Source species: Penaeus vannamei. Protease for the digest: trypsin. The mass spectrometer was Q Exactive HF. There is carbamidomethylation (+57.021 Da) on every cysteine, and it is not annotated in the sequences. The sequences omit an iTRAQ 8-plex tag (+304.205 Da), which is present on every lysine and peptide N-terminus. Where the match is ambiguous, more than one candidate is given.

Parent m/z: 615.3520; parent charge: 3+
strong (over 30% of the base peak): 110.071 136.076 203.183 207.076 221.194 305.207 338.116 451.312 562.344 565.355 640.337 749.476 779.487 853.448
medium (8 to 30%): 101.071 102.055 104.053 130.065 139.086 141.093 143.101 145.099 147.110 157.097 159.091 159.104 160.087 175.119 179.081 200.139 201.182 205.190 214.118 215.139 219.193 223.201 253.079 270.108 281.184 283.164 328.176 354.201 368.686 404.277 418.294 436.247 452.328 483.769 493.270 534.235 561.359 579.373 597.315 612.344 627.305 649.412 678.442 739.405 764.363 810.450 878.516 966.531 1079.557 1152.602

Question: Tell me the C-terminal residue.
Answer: Lysine, written K.

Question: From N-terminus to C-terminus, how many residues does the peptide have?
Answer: It has 11 residues.

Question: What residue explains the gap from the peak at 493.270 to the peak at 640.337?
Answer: The spacing comes out at 147.067. That corresponds to phenylalanine (F), residue mass 147.068.

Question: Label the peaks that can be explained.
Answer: 451.312 y1, 853.448 b5, 640.337 b3, 562.344 y2-NH3, 749.476 y4, 739.405 b4, 579.373 y2, 436.247 b1, 493.270 b2, 104.053 imm(M), 1152.602 b8, 878.516 y5, 612.344 a3, 966.531 b6, 102.055 imm(E), 561.359 y2-H2O, 101.071 imm(Q)

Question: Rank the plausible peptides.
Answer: MGFVNIEGLQK
Assignment confidence: very strong, 99%
Also possible: none

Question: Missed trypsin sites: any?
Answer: No, none.

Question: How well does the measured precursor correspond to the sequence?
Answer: Using the theoretical m/z of 615.3568, one obtains an error of -7.9 ppm.